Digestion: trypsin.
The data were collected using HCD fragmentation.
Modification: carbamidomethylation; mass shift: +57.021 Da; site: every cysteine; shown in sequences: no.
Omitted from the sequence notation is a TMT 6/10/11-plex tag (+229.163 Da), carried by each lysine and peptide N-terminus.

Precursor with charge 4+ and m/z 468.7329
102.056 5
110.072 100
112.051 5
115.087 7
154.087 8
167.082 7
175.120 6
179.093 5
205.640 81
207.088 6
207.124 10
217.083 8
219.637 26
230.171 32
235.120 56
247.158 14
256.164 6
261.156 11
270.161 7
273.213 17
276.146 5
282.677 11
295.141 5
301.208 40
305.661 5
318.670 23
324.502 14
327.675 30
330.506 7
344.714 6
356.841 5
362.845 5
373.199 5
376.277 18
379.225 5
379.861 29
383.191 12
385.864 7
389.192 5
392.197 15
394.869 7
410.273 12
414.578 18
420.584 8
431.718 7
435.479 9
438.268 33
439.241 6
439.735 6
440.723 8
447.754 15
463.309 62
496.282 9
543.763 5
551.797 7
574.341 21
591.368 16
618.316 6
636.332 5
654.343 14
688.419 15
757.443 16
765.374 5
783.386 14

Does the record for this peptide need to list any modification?
Yep: phosphorylation on S8.

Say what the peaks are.
y1+ (376.277) | y2+ (463.309) | y3+ (591.368) | y4+ (688.419) | y4++ (344.714) | b1+ (301.208) | b2+ (438.268) | b2++ (219.637) | b3++ (270.161) | b4+ (654.343) | b4++ (327.675) | b5+ (783.386) | b5++ (392.197) | b6++ (440.723) | y3-NH3+ (574.341) | y5-H3PO4+ (757.443) | y5-H3PO4++ (379.225) | y6-H3PO4++ (447.754) | y7-H3PO4++ (496.282) | y9-H3PO4++ (618.316) | b3-H2O++ (261.156) | b4-H2O+ (636.332) | b4-H2O++ (318.670) | b5-H2O+ (765.374) | b5-H2O++ (383.191) | b6-H2O++ (431.718) | b8-H3PO4++ (543.763) | a1+ (273.213) | a2+ (410.273) | internal PH-CO (207.124) | internal TD (217.083) | internal PH (235.120) | immonium E (102.056) | immonium H (110.072) | tag ion (230.171)

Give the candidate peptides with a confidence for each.
AHTDEPHS[Phospho]PQSK, confident